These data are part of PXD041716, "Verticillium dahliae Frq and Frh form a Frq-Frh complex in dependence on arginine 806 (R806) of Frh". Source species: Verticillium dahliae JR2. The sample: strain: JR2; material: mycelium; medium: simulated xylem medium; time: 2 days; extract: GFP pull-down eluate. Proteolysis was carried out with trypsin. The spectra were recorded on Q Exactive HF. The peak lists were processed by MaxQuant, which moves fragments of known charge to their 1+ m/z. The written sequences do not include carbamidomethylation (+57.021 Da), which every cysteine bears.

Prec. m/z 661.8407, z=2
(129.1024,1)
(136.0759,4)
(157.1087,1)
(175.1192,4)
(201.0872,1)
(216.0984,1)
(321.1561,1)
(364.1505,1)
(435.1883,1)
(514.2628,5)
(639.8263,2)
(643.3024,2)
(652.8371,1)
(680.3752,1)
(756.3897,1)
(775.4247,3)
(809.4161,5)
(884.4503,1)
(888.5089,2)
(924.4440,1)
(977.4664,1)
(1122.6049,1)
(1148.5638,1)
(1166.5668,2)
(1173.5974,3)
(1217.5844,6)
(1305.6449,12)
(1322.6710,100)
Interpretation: AEYAIAQCLKR, 0.75; else something unlisted, 0.25
Precursor neutral mass: 1321.667 Da
Marked peaks:
(129.1024,1) ?
(136.0759,4) Imm-Y
(157.1087,1) y1-H2O
(175.1192,4) y1
(201.0872,1) b2
(216.0984,1) ?
(321.1561,1) ?
(364.1505,1) b3
(435.1883,1) b4
(514.2628,5) ?
(639.8263,2) ?
(643.3024,2) ?
(652.8371,1) precursor-H2O(2+)
(680.3752,1) ?
(756.3897,1) ?
(775.4247,3) y6
(809.4161,5) ?
(884.4503,1) ?
(888.5089,2) y7
(924.4440,1) ?
(977.4664,1) ?
(1122.6049,1) y9
(1148.5638,1) ?
(1166.5668,2) ?
(1173.5974,3) ?
(1217.5844,6) ?
(1305.6449,12) ?
(1322.6710,100) ?